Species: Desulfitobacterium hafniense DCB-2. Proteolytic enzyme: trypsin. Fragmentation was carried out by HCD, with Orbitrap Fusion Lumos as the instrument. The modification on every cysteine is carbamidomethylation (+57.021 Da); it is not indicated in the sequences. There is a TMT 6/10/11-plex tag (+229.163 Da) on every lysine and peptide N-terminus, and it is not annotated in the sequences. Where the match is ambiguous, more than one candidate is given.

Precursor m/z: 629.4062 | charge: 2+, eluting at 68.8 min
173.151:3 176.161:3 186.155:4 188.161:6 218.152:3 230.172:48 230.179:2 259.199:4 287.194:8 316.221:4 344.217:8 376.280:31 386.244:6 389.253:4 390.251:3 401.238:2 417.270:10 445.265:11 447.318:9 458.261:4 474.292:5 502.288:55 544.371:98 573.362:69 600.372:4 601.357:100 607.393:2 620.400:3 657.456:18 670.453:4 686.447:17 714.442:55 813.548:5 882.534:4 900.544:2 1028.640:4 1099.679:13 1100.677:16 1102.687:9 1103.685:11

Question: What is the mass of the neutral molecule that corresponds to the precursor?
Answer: A neutral mass of 1256.798 Da follows from (m/z − 1.00728) × 2.

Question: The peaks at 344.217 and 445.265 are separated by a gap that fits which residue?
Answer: Taking the difference yields 101.048, in agreement with threonine (T), residue mass 101.048.

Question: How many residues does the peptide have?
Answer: It has 9 residues.

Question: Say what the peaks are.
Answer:
y1 +K 376.280
y2 +A 447.318
y3 +P 544.371
y4 +I 657.456
y6 +GV 813.548
b1 +G 287.194
b2 +G 344.217
b3 +T 445.265
b4 +G 502.288
b5 +V 601.357
b6 +I 714.442
b8 +PA 882.534
a1 259.199
a2 316.221
a3 417.270
a4 474.292
a5 573.362
a6 686.447
prec-H2O 2+ 620.400
tag ion 230.172

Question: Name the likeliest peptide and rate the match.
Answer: GGTGVIPAK
Match probability: 0.99

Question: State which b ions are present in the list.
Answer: b1, b2, b3, b4, b5, b6 and b8.

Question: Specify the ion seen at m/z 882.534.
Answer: m/z 882.534 is due to b8, that is, the first 8 residues (GGTGVIPA), charge 1+.

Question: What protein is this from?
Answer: Ig domain protein (Dhaf_4481, B8FWI4), residues 306 to 314.

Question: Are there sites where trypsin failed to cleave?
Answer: Missed cleavages: none.